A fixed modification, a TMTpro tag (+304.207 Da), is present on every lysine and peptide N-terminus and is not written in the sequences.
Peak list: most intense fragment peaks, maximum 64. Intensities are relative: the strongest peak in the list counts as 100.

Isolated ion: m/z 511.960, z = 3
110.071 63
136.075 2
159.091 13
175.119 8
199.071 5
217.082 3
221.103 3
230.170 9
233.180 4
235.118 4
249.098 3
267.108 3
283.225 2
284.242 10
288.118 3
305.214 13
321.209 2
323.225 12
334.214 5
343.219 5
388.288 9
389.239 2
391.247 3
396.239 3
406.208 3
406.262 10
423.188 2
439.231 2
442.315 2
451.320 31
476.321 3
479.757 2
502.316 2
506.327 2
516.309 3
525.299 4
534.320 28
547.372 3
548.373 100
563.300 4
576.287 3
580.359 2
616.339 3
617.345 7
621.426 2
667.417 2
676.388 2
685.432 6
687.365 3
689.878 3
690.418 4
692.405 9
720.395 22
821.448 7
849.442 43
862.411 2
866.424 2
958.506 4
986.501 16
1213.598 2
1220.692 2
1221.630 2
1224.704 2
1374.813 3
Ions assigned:
451.320  y1
548.373  y2
685.432  y3
343.219  y3²⁺
406.262  b1
534.320  b2
720.395  b3
849.442  b4
986.501  b5
667.417  y3-H2O
516.309  b2-H2O
506.327  a2
692.405  a3
821.448  a4
958.506  a5
235.118  int HP
249.098  int EH-H2O
267.108  int EH
110.071  immonium H
159.091  immonium W
305.214  whole tag
Best candidate: TQWEHPK - 0.99
PTMs: only the fixed ones
Elemental formula: C58[13C]14H110N14[15N]4O18
Monoisotopic mass: 1532.8597 Da
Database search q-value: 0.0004
Taxon: Mus musculus
Precursor neutral mass: 1532.858 Da
Stretches of unproven order: none

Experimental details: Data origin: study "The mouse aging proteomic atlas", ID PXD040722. Organism: Mus musculus. Proteolytic enzyme: trypsin. MS used: Orbitrap Fusion Lumos.